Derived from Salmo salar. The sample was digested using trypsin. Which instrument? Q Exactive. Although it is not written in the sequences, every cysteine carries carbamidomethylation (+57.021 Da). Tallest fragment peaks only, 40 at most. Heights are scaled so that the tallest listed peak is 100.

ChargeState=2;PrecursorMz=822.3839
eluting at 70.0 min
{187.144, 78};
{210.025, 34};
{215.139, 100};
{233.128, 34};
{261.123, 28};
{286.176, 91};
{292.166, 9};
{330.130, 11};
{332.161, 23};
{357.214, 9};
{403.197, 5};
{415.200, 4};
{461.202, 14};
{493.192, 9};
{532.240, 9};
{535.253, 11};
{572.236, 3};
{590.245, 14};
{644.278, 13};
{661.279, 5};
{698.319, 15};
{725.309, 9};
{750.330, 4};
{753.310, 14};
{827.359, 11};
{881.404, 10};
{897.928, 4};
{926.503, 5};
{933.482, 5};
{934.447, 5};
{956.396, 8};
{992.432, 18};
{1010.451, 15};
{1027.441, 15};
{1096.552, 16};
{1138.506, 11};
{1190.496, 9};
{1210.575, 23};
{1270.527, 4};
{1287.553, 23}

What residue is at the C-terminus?
Methionine (M)

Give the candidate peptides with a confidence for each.
TLAAPYAEEYKEQM, probability 99%

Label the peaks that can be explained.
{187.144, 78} a2;
{210.025, 34} unknown;
{215.139, 100} b2;
{233.128, 34} int(PY-CO);
{261.123, 28} int(PY);
{286.176, 91} b3;
{292.166, 9} int(YK);
{330.130, 11} int(AEE);
{332.161, 23} int(APY);
{357.214, 9} b4;
{403.197, 5} int(AAPY);
{415.200, 4} unknown;
{461.202, 14} int(PYAE);
{493.192, 9} int(YAEE);
{532.240, 9} unknown;
{535.253, 11} y4;
{572.236, 3} unknown;
{590.245, 14} int(PYAEE);
{644.278, 13} y10(2+);
{661.279, 5} unknown;
{698.319, 15} y5;
{725.309, 9} unknown;
{750.330, 4} unknown;
{753.310, 14} int(PYAEEY);
{827.359, 11} y6;
{881.404, 10} unknown;
{897.928, 4} unknown;
{926.503, 5} unknown;
{933.482, 5} unknown;
{934.447, 5} unknown;
{956.396, 8} y7;
{992.432, 18} unknown;
{1010.451, 15} unknown;
{1027.441, 15} y8;
{1096.552, 16} unknown;
{1138.506, 11} unknown;
{1190.496, 9} y9;
{1210.575, 23} unknown;
{1270.527, 4} y10-NH3;
{1287.553, 23} y10